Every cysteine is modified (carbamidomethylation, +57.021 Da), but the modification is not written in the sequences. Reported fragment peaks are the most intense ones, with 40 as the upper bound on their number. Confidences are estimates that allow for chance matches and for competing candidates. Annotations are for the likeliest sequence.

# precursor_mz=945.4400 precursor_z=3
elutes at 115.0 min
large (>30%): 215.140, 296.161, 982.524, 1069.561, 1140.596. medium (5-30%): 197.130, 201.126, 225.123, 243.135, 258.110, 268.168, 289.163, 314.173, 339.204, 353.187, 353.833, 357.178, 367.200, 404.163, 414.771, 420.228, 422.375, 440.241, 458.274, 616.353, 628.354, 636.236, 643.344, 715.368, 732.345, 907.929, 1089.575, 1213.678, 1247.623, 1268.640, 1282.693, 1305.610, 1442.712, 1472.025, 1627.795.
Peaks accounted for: 215.140 [a(2)]; 225.123 [b(2)-H2O]; 243.135 [b(2)]; 268.168 [PGL internal]; 296.161 [b(3)-H2O]; 314.173 [b(3)]; 367.200 [b(4)-H2O]; 404.163 [AATC internal]; 440.241 [y(4)]; 715.368 [y(6)]; 982.524 [y(9)]; 1069.561 [y(10)]; 1140.596 [y(11)]; 1268.640 [y(13)]; 1442.712 [y(15)]; 1627.795 [y(17)]
Possible sequences:
1. EIAATCSGTEWGQSSGAASPGLFQAGHR with an M+1 precursor	0.75
2. EIAATCSGTEWGQ[Deamidated]SSGAASPGLFQAGHR	0.10
Taxon: Homo sapiens

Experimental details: Sample source (organism): Homo sapiens. The sample: material: colon mucosa biopsy (sigmoid); clinical group: healthy control; method: nanoLC C18, Q Exactive Plus, positive DDA, label-free. Protease used: trypsin. The peptide ions were fragmented by HCD.